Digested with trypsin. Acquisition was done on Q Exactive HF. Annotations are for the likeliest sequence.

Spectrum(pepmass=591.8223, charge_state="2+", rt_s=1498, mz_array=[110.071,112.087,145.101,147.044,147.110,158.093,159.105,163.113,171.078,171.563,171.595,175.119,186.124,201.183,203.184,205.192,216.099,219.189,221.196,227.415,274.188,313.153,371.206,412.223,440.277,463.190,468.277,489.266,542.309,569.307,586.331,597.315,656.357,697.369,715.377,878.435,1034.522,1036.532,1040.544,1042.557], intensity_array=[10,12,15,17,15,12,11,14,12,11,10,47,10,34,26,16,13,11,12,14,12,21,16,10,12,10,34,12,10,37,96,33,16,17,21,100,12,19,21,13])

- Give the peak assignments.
  175.119 is y1; 274.188 is y2; 586.331 is y5; 715.377 is y6; 468.277 is b1; 597.315 is b2; 158.093 is y1-17; 371.206 is y3-17; 569.307 is y5-17; 697.369 is y6-18; 216.099 is TN internal; 313.153 is PTN internal; 412.223 is PTNV internal; 112.087 is imm. R-17

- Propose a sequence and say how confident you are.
  [iTRAQ8plex]-YEPTNVR [0.90]

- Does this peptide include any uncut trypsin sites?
  None present.